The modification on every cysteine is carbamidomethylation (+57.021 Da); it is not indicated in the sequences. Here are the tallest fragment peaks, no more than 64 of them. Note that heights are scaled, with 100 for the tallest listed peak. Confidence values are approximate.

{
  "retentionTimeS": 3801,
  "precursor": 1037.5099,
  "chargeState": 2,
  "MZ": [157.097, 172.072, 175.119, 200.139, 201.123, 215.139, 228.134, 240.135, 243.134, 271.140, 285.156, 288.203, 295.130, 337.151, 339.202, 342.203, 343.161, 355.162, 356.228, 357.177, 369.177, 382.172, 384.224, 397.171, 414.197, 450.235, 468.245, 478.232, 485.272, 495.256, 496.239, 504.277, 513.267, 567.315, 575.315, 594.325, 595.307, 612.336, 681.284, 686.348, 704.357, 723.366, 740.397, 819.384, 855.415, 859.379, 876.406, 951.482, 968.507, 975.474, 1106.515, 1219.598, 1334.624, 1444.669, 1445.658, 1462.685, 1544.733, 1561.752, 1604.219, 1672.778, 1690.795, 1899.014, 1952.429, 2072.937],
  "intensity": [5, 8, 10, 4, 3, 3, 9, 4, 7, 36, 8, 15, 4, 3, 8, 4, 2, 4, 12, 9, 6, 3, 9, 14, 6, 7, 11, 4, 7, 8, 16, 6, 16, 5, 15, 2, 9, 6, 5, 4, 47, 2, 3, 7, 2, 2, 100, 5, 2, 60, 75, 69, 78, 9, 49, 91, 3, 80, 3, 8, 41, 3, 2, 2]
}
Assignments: [(175.119, "y1"), (288.203, "y2"), (504.277, "y4"), (575.315, "y5"), (704.357, "y6"), (819.384, "y7"), (876.406, "y8"), (975.474, "y9"), (1106.515, "y10"), (1219.598, "y11"), (1334.624, "y12"), (1462.685, "y13"), (1561.752, "y14"), (1690.795, "y15"), (157.097, "b2"), (271.140, "b3"), (384.224, "b4"), (513.267, "b5"), (612.336, "b6"), (740.397, "b7"), (855.415, "b8"), (968.507, "b9"), (686.348, "y6-H2O"), (859.379, "y8-NH3"), (1444.669, "y13-H2O"), (1445.658, "y13-NH3"), (1544.733, "y14-NH3"), (1672.778, "y15-H2O"), (495.256, "b5-H2O"), (496.239, "b5-NH3"), (594.325, "b6-H2O"), (595.307, "b6-NH3"), (723.366, "b7-NH3"), (951.482, "b9-NH3"), (356.228, "a4"), (485.272, "a5"), (172.072, "int GN"), (200.139, "int NL-CO"), (215.139, "int LE-CO"), (228.134, "int NL"), (243.134, "int LE"), (285.156, "int GNL"), (342.203, "int LEV"), (343.161, "int VQD"), (357.177, "int NLE"), (414.197, "int GNLE")]
Top candidate: VGNLEVQDLMVGDEASELR
Estimated confidence: 99%
Chemical formula: C86H144N24O33S; Monoisotopic mass: 2073.0048 Da; Precursor error: +0.2 ppm; Intensity explained: 91%; Bond coverage: 16 of 18; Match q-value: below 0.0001; Neutral mass: 2073.005 Da

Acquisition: The specimen is from Schistosoma mansoni. Conditions of this sample: material: esophageal fragment; time: adult, 45 days after mouse infection. Digestion was done with trypsin.